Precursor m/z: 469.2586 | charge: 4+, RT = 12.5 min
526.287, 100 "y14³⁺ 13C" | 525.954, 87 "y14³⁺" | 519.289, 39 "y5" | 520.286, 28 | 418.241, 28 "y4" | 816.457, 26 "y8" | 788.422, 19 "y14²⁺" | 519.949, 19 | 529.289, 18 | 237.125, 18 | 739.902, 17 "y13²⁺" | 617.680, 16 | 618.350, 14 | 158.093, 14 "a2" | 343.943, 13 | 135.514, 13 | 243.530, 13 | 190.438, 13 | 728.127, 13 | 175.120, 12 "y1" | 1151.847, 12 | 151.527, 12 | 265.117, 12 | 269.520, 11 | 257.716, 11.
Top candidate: NAIPYDKQKPTVTSGVR
Conf.: 90%
Mods: none | Molecular formula: C82H136N24O26 | Precursor mass error: -0.2 ppm | Intensity explained: 59% | Precursor neutral mass: 1873.005 Da | Residues whose order the peaks leave open: N1-I3, Y5-K9, P10-V12, S14-V16

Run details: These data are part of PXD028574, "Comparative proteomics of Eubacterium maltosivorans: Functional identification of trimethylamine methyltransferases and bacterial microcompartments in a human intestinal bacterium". In terms of species, the sample is from Eubacterium maltosivorans. Cell pellets were sonicated, reduced (DTT), denatured (urea), alkylated (acrylamide), cleaned up by PAC on speedbeads, trypsin-digested overnight; peptides analysed by nanoLC-MS/MS on an Orbitrap Exploris 480. Recorded for this sample: material: cells; medium: basal medium with 2.5 g/L peptone and 2.5 g/L yeast extract; treatment: betaine; dose: 20 mM; time: late exponential phase. Digestion of the proteins employed trypsin. The spectra come from Orbitrap Exploris 480, and fragmentation was by HCD.